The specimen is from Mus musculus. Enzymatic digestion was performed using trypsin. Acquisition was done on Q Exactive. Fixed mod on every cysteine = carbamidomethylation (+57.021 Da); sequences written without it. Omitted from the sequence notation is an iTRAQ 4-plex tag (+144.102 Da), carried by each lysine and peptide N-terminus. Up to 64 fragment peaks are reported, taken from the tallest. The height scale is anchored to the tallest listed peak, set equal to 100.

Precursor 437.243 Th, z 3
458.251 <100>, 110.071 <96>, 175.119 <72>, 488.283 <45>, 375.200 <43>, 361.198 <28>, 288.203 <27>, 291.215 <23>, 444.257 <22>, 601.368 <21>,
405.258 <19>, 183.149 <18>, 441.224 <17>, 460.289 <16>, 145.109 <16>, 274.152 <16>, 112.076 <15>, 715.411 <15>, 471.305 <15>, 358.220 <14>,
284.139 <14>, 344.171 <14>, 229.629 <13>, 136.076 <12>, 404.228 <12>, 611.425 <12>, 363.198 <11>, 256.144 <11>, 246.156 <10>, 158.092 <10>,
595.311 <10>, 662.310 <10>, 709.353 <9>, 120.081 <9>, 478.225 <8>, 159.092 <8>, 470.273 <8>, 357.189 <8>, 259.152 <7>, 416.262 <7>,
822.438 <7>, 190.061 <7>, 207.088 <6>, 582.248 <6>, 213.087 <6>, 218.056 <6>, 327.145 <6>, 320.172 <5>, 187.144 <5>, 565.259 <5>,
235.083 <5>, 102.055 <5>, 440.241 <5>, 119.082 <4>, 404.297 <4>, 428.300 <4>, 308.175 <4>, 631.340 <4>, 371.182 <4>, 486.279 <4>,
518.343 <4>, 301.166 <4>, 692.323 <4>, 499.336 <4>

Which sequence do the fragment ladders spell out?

Converting the precursor at m/z 437.243 (3+) to neutral mass gives 1308.707 Da.

With water plus a proton (19.018) as the starting point, the y ladder from the C-terminus reads:
y1 175.119: +156.101 = R
y2 361.198: +186.079 = W
y3 458.251: +97.053 = P
y4 595.311: +137.060 = H
y5 709.353: +114.042 = N
y6 822.438: +113.085 = L/I
Difference between MH+ and the last y ion: 487.28 = a stretch that the mass alone does not identify

Series: b; read from: N-terminus; start: a proton (1.007):
b1 274.152: +273.145 = E with the terminal +144.10
b2 375.200: +101.048 = T
b3 488.283: +113.083 = L/I
b4 601.368: +113.085 = L/I
b5 715.411: +114.043 = N

The matched sequence, ETILNHPWR, has a theoretical mass of 1308.706 Da. These steps cannot tell L from I.

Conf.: secure
Annotation:
175.119 → y1 +R
361.198 → y2 +W
458.251 → y3 +P
229.629 → y3++
595.311 → y4 +H
709.353 → y5 +N
822.438 → y6 +L
274.152 → b1 +E
375.200 → b2 +T
488.283 → b3 +I
601.368 → b4 +L
715.411 → b5 +N
158.092 → y1-NH3
344.171 → y2-NH3
440.241 → y3-H2O
441.224 → y3-NH3
692.323 → y5-NH3
357.189 → b2-H2O
470.273 → b3-H2O
246.156 → a1
460.289 → a3
256.144 → PW-CO internal
284.139 → PW internal
102.055 → E immonium
110.071 → H immonium
159.092 → W immonium
145.109 → intact tag